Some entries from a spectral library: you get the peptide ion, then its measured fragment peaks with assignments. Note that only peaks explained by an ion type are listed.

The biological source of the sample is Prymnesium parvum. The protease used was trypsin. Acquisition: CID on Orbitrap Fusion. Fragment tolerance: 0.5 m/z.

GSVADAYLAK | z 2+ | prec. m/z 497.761
145.10 2 b2
147.18 3 y1
218.17 13 y2
226.17 50 b3-H2O
244.13 21 b3
287.20 7 a4
297.17 6 b4-H2O
315.18 32 b4
331.30 11 y3
412.22 4 b5-H2O
425.78 39 y8++
430.29 11 b5
431.23 2 b5 M+1
488.81 40 parent-H2O++
494.27 7 y4
565.38 14 y5
566.35 4 y5 M+1
646.26 2 b7-H2O
664.33 7 b7
665.26 3 b7 M+1
680.39 65 y6
681.37 26 y6 M+1
751.44 100 y7
752.45 47 y7 M+1
759.35 3 b8-H2O
777.39 9 b8
778.40 5 b8 M+1
830.41 3 b9-H2O
848.42 7 b9
849.45 4 b9 M+1
850.51 15 y8
851.48 9 y8 M+1
Posterior probability: 0.99